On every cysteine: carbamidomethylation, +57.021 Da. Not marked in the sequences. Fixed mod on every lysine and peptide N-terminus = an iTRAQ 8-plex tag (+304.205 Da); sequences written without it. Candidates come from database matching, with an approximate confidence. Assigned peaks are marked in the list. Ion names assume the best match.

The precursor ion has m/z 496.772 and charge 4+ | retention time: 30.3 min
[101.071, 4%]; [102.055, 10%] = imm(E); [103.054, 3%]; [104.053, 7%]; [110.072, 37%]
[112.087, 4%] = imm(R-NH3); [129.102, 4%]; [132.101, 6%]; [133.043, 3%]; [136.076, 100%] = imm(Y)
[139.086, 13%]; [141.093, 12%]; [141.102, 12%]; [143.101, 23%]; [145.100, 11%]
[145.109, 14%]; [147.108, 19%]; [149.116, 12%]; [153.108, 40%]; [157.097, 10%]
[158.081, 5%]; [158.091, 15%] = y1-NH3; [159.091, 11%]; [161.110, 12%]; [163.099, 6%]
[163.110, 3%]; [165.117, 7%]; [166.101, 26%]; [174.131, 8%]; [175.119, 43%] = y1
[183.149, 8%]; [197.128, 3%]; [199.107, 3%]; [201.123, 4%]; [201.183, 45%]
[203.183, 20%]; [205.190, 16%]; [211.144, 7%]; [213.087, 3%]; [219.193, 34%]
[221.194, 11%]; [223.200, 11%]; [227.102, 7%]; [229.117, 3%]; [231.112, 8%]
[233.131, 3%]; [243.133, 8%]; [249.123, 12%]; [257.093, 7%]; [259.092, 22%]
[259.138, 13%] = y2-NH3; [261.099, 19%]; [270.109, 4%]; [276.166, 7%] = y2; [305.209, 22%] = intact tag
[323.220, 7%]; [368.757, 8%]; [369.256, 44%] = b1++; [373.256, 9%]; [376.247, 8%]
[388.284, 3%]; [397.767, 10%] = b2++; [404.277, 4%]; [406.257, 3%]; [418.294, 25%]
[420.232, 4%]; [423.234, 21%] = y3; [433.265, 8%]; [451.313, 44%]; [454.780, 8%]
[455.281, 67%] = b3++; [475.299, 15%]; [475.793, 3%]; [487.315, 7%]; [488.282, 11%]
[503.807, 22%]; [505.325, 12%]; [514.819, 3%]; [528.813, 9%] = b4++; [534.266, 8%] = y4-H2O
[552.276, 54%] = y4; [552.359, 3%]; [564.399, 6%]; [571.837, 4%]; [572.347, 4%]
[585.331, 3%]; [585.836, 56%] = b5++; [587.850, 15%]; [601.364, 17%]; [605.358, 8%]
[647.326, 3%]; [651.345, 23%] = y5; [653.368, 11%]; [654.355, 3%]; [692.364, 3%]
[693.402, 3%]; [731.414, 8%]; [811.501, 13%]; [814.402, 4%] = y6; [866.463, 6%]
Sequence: KGN[Deamidated]FNYVEFTR
Posterior probability: 98%
Monoisotopic mass: 1983.0675 Da | Matched intensity: 37% | Bonds covered: 10 of 10 | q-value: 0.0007 | Precursor neutral mass: 1983.059 Da

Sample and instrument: Enzymatic digestion was performed using trypsin. Acquisition instrument: Q Exactive.